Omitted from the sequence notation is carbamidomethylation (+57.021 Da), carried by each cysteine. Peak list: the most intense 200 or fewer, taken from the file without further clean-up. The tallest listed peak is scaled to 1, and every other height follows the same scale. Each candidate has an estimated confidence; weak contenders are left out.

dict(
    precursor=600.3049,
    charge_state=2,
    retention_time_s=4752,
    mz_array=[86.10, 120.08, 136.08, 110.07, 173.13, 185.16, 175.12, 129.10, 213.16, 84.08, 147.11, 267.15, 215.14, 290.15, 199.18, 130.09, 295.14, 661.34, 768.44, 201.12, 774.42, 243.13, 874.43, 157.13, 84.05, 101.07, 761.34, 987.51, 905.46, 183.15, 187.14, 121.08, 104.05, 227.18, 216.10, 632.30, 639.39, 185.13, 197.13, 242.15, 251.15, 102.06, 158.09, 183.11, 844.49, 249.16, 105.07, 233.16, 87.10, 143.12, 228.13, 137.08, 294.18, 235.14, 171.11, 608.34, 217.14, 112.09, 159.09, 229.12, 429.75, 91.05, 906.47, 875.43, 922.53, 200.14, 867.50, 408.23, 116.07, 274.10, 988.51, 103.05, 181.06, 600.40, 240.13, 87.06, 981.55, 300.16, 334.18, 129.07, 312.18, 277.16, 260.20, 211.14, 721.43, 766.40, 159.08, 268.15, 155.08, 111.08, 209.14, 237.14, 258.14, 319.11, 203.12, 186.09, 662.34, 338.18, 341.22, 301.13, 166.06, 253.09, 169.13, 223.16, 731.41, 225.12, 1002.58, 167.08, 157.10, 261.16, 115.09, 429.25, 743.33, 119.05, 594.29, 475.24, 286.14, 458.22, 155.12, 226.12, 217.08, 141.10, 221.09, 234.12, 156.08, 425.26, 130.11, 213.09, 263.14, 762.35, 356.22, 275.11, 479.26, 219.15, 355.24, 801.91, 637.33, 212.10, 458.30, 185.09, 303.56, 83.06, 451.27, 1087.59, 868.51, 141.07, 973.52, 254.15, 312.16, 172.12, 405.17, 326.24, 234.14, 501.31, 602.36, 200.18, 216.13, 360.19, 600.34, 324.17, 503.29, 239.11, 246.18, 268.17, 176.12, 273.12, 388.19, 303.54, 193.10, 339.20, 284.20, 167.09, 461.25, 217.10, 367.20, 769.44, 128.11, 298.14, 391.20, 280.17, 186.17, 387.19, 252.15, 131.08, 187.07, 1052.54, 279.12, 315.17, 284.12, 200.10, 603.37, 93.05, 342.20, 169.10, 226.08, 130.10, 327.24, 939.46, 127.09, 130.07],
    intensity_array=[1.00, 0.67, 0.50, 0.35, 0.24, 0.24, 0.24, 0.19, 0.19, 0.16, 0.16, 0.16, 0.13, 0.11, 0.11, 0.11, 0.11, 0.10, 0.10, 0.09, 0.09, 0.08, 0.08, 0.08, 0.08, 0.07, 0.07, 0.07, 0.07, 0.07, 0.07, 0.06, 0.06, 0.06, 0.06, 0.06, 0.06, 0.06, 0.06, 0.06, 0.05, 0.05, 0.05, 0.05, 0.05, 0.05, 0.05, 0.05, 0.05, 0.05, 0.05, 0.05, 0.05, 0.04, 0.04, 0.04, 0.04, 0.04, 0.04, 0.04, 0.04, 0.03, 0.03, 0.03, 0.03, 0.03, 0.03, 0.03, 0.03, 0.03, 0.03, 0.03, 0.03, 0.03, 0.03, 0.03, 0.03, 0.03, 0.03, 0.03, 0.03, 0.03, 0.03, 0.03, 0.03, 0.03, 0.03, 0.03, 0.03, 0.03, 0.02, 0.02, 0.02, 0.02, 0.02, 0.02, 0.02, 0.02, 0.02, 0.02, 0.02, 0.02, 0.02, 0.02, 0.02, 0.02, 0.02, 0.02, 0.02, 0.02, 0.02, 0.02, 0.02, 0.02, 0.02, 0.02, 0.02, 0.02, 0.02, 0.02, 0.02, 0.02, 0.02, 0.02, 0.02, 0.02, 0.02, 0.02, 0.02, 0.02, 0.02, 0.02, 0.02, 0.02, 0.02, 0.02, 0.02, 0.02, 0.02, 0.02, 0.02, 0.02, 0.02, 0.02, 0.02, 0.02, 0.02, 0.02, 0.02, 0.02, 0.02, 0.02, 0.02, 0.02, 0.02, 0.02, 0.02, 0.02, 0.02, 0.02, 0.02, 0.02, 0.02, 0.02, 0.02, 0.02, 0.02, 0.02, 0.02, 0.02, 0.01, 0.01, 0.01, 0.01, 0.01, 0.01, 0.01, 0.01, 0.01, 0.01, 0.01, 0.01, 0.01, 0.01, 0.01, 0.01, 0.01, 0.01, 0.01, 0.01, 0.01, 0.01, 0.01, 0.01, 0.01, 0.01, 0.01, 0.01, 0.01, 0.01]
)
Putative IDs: {"FFMISVHYR": 0.95}
Modifications: none | Precursor error: -0.4 ppm | Explained intensity: 43% | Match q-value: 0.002 | Protein: Cysteine--tRNA ligase (cysS, Q932G0) | Measured neutral mass: 1198.595 Da | Order taken from the database: S5-V6
Ions assigned: 86.10 = Imm-L/I | 120.08 = Imm-F | 136.08 = Imm-Y | 110.07 = Imm-H | 173.13 = IS-CO internal | 175.12 = y1 | 267.15 = a2 | 295.14 = b2 | 661.34 = y5 | 201.12 = IS internal | 774.42 = y6 | 905.46 = y7 | 121.08 = Imm-F iso1 | 104.05 = Imm-M | 158.09 = y1-NH3 | 183.11 = IS-H2O internal | 87.10 = Imm-L/I iso1 | 137.08 = Imm-Y iso1 | 112.09 = Imm-R-NH3 | 906.47 = y7 iso1 | 268.15 = a2 iso1 | 111.08 = Imm-H iso1 | 209.14 = VH-CO internal | 237.14 = VH internal | 662.34 = y5 iso1 | 338.18 = y2 | 301.13 = HY internal | 475.24 = y3 | 458.22 = y3-NH3 | 324.17 = SVH internal | 176.12 = y1 iso1 | 1052.54 = y8 | 279.12 = FM internal
Probable co-eluting peptide: VIIIELNDDR, charge 2, m/z 600.34; its peaks: 213.16 = b2 | 290.15 = y2 | 326.24 = b3 | 405.17 = y3 | 632.30 = y5 | 761.34 = y6 | 874.43 = y7 | 987.51 = y8

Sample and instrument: Taxon: Staphylococcus aureus. Cells were lysed with lysostaphin and deoxycholate, reduced with TCEP, alkylated with chloroacetamide, precipitated with chloroform-methanol, digested with trypsin and desalted on C18. Analysis was by nanoLC reversed-phase C18 on a Q Exactive HF-X with nano-ESI. Sample conditions: strain: SA191REV (sequence type 239); material: cells; medium: LB. For digestion, trypsin was used.